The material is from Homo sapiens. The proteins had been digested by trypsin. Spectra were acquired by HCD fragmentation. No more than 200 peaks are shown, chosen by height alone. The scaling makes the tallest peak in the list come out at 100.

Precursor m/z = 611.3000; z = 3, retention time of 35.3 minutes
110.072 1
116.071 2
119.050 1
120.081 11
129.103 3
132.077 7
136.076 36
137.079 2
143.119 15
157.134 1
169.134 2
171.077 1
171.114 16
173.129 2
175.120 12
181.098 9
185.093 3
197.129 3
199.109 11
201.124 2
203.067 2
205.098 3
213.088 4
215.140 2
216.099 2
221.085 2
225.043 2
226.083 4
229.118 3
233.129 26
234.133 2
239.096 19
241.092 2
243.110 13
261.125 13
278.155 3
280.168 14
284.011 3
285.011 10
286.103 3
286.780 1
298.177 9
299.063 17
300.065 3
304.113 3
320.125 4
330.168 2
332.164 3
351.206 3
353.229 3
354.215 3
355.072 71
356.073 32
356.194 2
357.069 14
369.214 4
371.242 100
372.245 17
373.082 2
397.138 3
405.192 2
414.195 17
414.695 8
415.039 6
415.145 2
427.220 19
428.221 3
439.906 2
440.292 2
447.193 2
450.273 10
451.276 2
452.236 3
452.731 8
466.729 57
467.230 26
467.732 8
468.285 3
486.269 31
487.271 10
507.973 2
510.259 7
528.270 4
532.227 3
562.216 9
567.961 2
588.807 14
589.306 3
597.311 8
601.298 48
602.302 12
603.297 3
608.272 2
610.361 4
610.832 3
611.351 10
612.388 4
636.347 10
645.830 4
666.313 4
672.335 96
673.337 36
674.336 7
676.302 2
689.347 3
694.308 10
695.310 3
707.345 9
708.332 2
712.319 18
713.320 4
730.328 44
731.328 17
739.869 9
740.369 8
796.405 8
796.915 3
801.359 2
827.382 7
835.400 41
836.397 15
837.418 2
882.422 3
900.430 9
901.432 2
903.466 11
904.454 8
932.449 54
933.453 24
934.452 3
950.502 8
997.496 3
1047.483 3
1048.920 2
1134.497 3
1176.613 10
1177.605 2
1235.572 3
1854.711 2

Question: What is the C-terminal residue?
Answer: Arginine, R.

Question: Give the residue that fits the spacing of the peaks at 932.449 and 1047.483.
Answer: Spacing 115.034 -> aspartate (D), residue mass 115.027.

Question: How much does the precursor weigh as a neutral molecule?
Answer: 1830.878 Da, which is the difference m/z − 1.00728 multiplied by 3.

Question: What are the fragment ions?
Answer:
* 175.120 = y_1
* 371.242 = y_3
* 486.269 = y_4
* 601.298 = y_5
* 672.335 = y_6
* 835.400 = y_7
* 932.449 = y_8
* 466.729 = y_8²⁺
* 1047.483 = y_9
* 1134.497 = y_10
* 1235.572 = y_11
* 171.114 = b_2
* 369.214 = b_4
* 468.285 = b_5
* 900.430 = b_9
* 997.496 = b_10
* 353.229 = y_3-H2O
* 354.215 = y_3-NH3
* 351.206 = b_4-H2O
* 450.273 = b_5-H2O
* 882.422 = b_9-H2O
* 143.119 = a_2
* 440.292 = a_5
* 169.134 = internal-PV-CO
* 173.129 = internal-TV-CO
* 181.098 = internal-PT-H2O
* 185.093 = internal-DP-CO
* 197.129 = internal-PV
* 199.109 = internal-PT
* 201.124 = internal-TV
* 203.067 = internal-SD
* 213.088 = internal-DP
* 229.118 = internal-VE
* 233.129 = internal-PY-CO
* 261.125 = internal-PY
* 280.168 = internal-PTV-H2O
* 286.103 = internal-TSD-H2O
* 298.177 = internal-PTV
* 304.113 = internal-TSD
* 330.168 = internal-TVE
* 332.164 = internal-PYA
* 427.220 = internal-PTVE
* 447.193 = internal-DPYA
* 528.270 = internal-PTVET
* 562.216 = internal-PYADD
* 136.076 = imm(Y)
* 137.079 = imm(Y) isotope
* 234.133 = internal-PY-CO isotope
* 372.245 = y_3 isotope
* 428.221 = internal-PTVE isotope
* 451.276 = b_5-H2O isotope
* 467.230 = y_8²⁺ isotope
* 467.732 = y_8²⁺ 2nd isotope
* 487.271 = y_4 isotope
* 602.302 = y_5 isotope
* 673.337 = y_6 isotope
* 674.336 = y_6 2nd isotope
* 836.397 = y_7 isotope
* 901.432 = b_9 isotope
* 933.453 = y_8 isotope
* 934.452 = y_8 2nd isotope

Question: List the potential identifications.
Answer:
1. VAPTVETSDPYADDPVR [99%]

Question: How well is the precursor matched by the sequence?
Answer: Using the theoretical m/z of 611.2951, one obtains an error of +8.0 ppm.

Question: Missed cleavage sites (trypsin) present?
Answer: None present.

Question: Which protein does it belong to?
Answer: Sulfite oxidase, mitochondrial (SUOX, P51687), residues 166 to 182.